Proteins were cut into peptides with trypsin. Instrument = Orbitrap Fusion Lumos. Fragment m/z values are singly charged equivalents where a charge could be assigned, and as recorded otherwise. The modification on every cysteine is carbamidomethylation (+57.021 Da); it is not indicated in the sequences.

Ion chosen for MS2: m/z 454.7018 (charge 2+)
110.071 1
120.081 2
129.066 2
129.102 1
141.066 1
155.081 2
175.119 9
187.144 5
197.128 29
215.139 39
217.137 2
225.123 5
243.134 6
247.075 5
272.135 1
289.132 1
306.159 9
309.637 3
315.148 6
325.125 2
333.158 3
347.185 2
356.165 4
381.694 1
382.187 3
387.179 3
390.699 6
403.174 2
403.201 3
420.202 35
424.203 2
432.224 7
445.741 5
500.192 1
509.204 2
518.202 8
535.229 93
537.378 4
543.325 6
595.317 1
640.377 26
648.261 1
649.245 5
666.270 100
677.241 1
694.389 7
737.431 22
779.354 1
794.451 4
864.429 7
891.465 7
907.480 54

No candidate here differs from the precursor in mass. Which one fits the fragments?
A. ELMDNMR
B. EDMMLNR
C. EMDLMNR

Candidate A. b and y ions with a match: 7 for A, 2 for B and 3 for C.

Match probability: 99%
Ion assignments:
175.119: y1
215.139: a2
225.123: b2-H2O
243.134: b2
247.075: int(MD)
289.132: y2-NH3
306.159: y2
325.125: y5-NH3^2+
356.165: b3-H2O
403.174: y3-NH3
420.202: y3
518.202: y4-NH3
535.229: y4
648.261: y5-H2O
649.245: y5-NH3
666.270: y5
779.354: y6